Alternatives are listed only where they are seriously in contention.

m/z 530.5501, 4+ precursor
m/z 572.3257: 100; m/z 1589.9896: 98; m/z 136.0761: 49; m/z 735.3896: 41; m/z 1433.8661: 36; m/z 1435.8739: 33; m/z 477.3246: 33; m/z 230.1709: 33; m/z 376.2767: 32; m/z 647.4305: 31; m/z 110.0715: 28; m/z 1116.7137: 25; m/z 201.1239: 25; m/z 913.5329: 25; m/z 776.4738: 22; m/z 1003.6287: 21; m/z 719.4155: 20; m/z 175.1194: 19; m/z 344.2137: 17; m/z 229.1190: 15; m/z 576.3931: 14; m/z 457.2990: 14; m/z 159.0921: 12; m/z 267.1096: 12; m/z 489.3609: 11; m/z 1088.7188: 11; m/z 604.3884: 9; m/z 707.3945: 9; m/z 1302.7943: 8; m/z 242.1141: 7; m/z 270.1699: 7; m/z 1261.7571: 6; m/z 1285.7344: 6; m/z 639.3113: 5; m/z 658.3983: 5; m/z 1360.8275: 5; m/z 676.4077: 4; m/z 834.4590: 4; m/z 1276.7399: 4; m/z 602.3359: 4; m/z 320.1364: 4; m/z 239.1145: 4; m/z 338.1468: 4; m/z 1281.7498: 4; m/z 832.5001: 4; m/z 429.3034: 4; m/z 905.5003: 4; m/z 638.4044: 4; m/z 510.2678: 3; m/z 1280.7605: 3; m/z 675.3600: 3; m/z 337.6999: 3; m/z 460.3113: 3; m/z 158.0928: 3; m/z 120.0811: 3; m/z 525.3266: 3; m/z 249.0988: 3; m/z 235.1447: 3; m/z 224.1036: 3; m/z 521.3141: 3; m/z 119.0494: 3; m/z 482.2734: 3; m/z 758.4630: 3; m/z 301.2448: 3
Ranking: {"(+229.16)-NLDYVATSIHEAVTK(+229.16)": "99%"}
Chemical formula: C89[13C]8H157N21[15N]2O29; Monoisotopic mass: 2118.1727 Da; Error: -0.6 ppm; Backbone bonds with an ion: 12 of 14; Measured neutral mass: 2118.171 Da; Residues the ladder does not order: T7-I9
Ion assignments:
m/z 572.3257: 100 = b3; m/z 1589.9896: 98 = n/a; m/z 136.0761: 49 = imm. Y; m/z 735.3896: 41 = b4; m/z 1433.8661: 36 = n/a; m/z 1435.8739: 33 = n/a; m/z 477.3246: 33 = y2; m/z 230.1709: 33 = cleaved tag; m/z 376.2767: 32 = y1; m/z 647.4305: 31 = y4; m/z 110.0715: 28 = imm. H; m/z 1116.7137: 25 = n/a; m/z 201.1239: 25 = int SI; m/z 913.5329: 25 = y6; m/z 776.4738: 22 = y5; m/z 1003.6287: 21 = n/a; m/z 719.4155: 20 = n/a; m/z 175.1194: 19 = n/a; m/z 344.2137: 17 = b1; m/z 229.1190: 15 = int LD; m/z 576.3931: 14 = y3; m/z 457.2990: 14 = b2; m/z 159.0921: 12 = n/a; m/z 267.1096: 12 = int HE; m/z 489.3609: 11 = n/a; m/z 1088.7188: 11 = n/a; m/z 604.3884: 9 = n/a; m/z 707.3945: 9 = a4; m/z 1302.7943: 8 = n/a; m/z 242.1141: 7 = n/a; m/z 270.1699: 7 = n/a; m/z 1261.7571: 6 = n/a; m/z 1285.7344: 6 = y10; m/z 639.3113: 5 = n/a; m/z 658.3983: 5 = n/a; m/z 1360.8275: 5 = n/a; m/z 676.4077: 4 = n/a; m/z 834.4590: 4 = b5; m/z 1276.7399: 4 = n/a; m/z 602.3359: 4 = n/a; m/z 320.1364: 4 = int HEA-H2O; m/z 239.1145: 4 = int HE-CO; m/z 338.1468: 4 = int HEA; m/z 1281.7498: 4 = n/a; m/z 832.5001: 4 = n/a; m/z 429.3034: 4 = a2; m/z 905.5003: 4 = b6; m/z 638.4044: 4 = n/a; m/z 510.2678: 3 = n/a; m/z 1280.7605: 3 = n/a; m/z 675.3600: 3 = n/a; m/z 337.6999: 3 = n/a; m/z 460.3113: 3 = n/a; m/z 158.0928: 3 = n/a; m/z 120.0811: 3 = n/a; m/z 525.3266: 3 = n/a; m/z 249.0988: 3 = int HE-H2O; m/z 235.1447: 3 = n/a; m/z 224.1036: 3 = n/a; m/z 521.3141: 3 = n/a; m/z 119.0494: 3 = n/a; m/z 482.2734: 3 = n/a; m/z 758.4630: 3 = y5-H2O; m/z 301.2448: 3 = n/a

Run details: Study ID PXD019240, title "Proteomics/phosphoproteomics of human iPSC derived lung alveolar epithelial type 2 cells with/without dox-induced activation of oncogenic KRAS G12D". Sample: Homo sapiens. Tryptic digestion, TMT 10-plex labelling of eight samples, pooling, basic reversed-phase HPLC into 12 fractions; each fraction analysed directly for proteome and after phosphopeptide enrichment; HCD on Q Exactive HF-X; MaxQuant/Andromeda peak lists. Recorded for this sample: strain: iPSC line with NKX2-1 GFP and SFTPC tdTomato reporters; material: iPSC-derived alveolar epithelial type 2 cells; genotype: doxycycline-inducible KRAS G12D in AAVS1; extract: whole proteome; tmt mix: doxycycline vs vehicle. Protease: trypsin. Spectra were acquired on Q Exactive HF-X. These are deconvoluted peaks, so an ion of higher charge, the precursor included, can appear at its 1+ m/z.